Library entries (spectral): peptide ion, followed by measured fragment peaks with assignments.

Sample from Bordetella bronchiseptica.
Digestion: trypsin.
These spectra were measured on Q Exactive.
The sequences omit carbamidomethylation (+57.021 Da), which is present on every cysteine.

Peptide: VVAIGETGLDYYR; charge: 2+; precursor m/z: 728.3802
101.072	7	?
102.055	5	imm E
110.072	52	?
112.087	4	imm R-NH3
115.087	3	?
120.081	14	?
129.066	17	?
129.103	9	?
136.076	14	imm Y
143.118	8	internal-VA-CO
155.082	13	?
157.134	37	internal-AI-CO
158.092	5	y1-NH3
171.113	11	internal-VA
171.149	79	a2
175.119	23	y1
183.149	3	?
185.129	15	internal-AI
187.072	6	internal-GE
195.090	5	?
197.129	4	?
199.145	100	b2
200.103	39	?
209.104	4	?
211.144	5	?
225.160	4	?
226.119	6	?
242.151	5	internal-AIG
243.146	11	?
255.145	6	?
256.167	6	?
258.108	4	?
268.165	4	?
270.182	69	b3
271.141	16	?
272.171	12	?
288.119	4	internal-GET
321.157	4	y2-NH3
339.203	6	?
342.177	3	?
355.271	6	?
356.230	7	?
371.239	3	?
384.224	5	?
501.247	29	y3
555.261	5	?
616.273	7	y4
655.392	16	?
755.389	4	?
786.382	16	y6
818.454	18	?
887.429	21	y7
889.448	4	?
955.513	13	b10
1016.467	10	y8
1054.582	4	?
1055.492	4	?
1056.482	4	?
1073.492	71	y9
1168.629	5	?
1186.583	17	y10
1257.613	28	y11
1315.687	3	?
1372.712	9	?
Est. probability: 99%

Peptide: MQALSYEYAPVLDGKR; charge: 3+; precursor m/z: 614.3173
101.072	11	imm Q
101.560	8	?
102.055	32	imm E
103.597	6	?
104.053	47	imm M
104.372	6	?
104.377	13	?
104.384	17	?
110.072	29	?
115.087	7	?
120.081	32	?
122.999	7	?
129.102	20	?
130.085	6	?
136.076	100	imm Y
147.113	14	?
149.075	19	?
157.134	64	internal-AL-CO
169.098	10	internal-AP
169.134	20	internal-PV-CO
171.113	9	?
173.092	14	?
173.129	8	?
175.120	30	y1
181.224	6	?
183.150	8	?
185.129	28	internal-AL
197.128	19	internal-PV
199.181	12	?
201.088	13	?
215.141	9	?
223.108	19	internal-SY-CO
243.080	9	b2-NH3
251.101	12	internal-SY
260.106	23	b2
265.119	7	internal-YE-CO
293.112	14	internal-YE
310.164	8	?
331.143	19	b3
360.237	51	y3
380.145	14	internal-SYE
417.537	8	?
443.518	6	?
455.389	7	?
458.241	8	y4-NH3
475.265	9	y4
528.246	7	?
588.345	26	y5
694.316	9	b6
700.375	7	?
767.445	9	y7-NH3
784.468	83	y7
821.359	10	?
832.636	7	?
855.495	12	y8
976.872	8	?
1018.566	16	y9
1511.750	8	?
Est. probability: 90%

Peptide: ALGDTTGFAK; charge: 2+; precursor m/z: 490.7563
101.071	2	?
104.543	1	?
104.554	4	?
110.072	6	?
111.392	1	?
113.655	1	?
115.087	2	?
120.081	15	imm F
129.103	15	y1-H2O
130.087	4	y1-NH3
136.076	4	?
138.055	6	?
143.118	10	internal-LG-CO
147.113	9	y1
155.082	2	?
157.134	100	a2
171.113	4	internal-LG
175.119	7	?
177.102	3	internal-GF-CO
185.093	3	internal-TT-H2O
185.129	15	b2
186.804	2	?
200.140	3	y2-H2O
203.102	1	internal-TT
205.097	4	internal-GF
217.082	2	internal-DT
218.150	10	y2
223.107	2	?
228.100	2	?
229.119	1	?
260.124	3	internal-TTG
286.140	3	internal-LGD
306.146	2	internal-TGF
339.129	2	?
357.140	2	?
365.221	7	y3
376.151	2	?
377.047	1	?
414.162	2	?
418.221	3	?
422.242	10	y4
432.176	2	?
523.287	6	y5
557.107	1	?
561.235	4	?
579.240	2	?
624.338	11	y6
632.268	2	?
650.279	2	?
721.364	2	?
739.364	6	y7
747.314	2	?
778.378	3	y8-H2O
796.238	2	?
796.384	35	y8
834.342	2	?
Est. probability: 99%